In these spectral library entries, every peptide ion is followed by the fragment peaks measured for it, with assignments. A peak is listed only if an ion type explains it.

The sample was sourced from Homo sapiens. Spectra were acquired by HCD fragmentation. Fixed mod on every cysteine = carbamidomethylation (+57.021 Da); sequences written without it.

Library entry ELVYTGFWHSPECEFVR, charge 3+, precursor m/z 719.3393
• 110.07 — 7.8 (H immonium)
• 136.08 — 39.7 (Y immonium)
• 159.09 — 7.4 (W immonium)
• 175.12 — 4.4 (y1)
• 215.14 — 61.7 (a2)
• 225.12 — 8.3 (b2-18)
• 235.14 — 8.0 (int VY-28)
• 243.13 — 48.7 (b2)
• 263.14 — 5.7 (int VY)
• 265.12 — 7.0 (int YT)
• 324.14 — 5.6 (int WH)
• 324.19 — 17.8 (b3-18)
• 342.20 — 11.1 (b3)
• 421.25 — 5.0 (y3)
• 469.21 — 3.8 (int YTGF)
• 528.24 — 4.8 (int GFWH)
• 571.76 — 10.2 (y9-18^2)
• 580.76 — 25.0 (y9^2)
• 588.31 — 5.0 (b5-18)
• 673.80 — 23.5 (y10^2)
• 710.33 — 6.0 (y5)
• 766.84 — 12.0 (y12-18^2)
• 775.85 — 44.1 (y12^2)
• 817.36 — 10.6 (y13-18^2)
• 826.37 — 83.5 (y13^2)
• 898.90 — 23.2 (y14-18^2)
• 907.90 — 100.0 (y14^2)
• 936.43 — 64.2 (y7)
• 948.44 — 10.3 (y15-18^2)
• 957.44 — 54.6 (y15^2)
• 1023.46 — 60.4 (y8)
• 1160.52 — 23.7 (y9)
• 1346.60 — 7.9 (y10)
Est. probability: 99%

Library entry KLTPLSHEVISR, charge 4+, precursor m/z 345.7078
• 110.07 — 29.7 (H immonium)
• 158.09 — 8.4 (y1-17)
• 175.12 — 22.6 (y1)
• 183.15 — 12.3 (int PL-28)
• 197.11 — 14.9 (int SH-28)
• 199.11 — 2.6 (int TP)
• 201.13 — 5.9 (int LS)
• 207.09 — 4.9 (int SH-18)
• 211.15 — 5.3 (int PL)
• 214.19 — 4.3 (a2)
• 224.18 — 10.1 (b2-18)
• 225.10 — 61.7 (int SH)
• 225.16 — 9.0 (b2-17)
• 229.12 — 2.8 (int EV)
• 239.12 — 2.5 (int HE-28)
• 242.19 — 21.3 (b2)
• 245.13 — 14.0 (y2-17)
• 262.15 — 53.8 (y2)
• 267.11 — 7.6 (int HE)
• 320.17 — 4.9 (int LSH-18)
• 325.23 — 6.1 (b3-18)
• 326.21 — 6.7 (b3-17)
• 336.13 — 5.6 (int SHE-18)
• 338.19 — 3.7 (int LSH)
• 343.24 — 34.9 (b3)
• 354.15 — 17.2 (int SHE)
• 358.21 — 2.3 (y3-17)
• 370.71 — 8.5 (y6^2)
• 375.24 — 29.6 (y3)
• 414.23 — 19.5 (y7^2)
• 422.28 — 6.1 (b4-18)
• 440.29 — 12.8 (b4)
• 453.22 — 5.1 (int SHEV)
• 467.23 — 2.5 (int LSHE)
• 470.77 — 5.5 (y8^2)
• 474.31 — 45.0 (y4)
• 519.30 — 2.6 (y9^2)
• 564.29 — 2.5 (int PLSHE)
• 585.34 — 9.3 (y5-18)
• 603.35 — 100.0 (y5)
• 740.42 — 8.8 (y6)
• 827.45 — 16.3 (y7)
Est. probability: 99%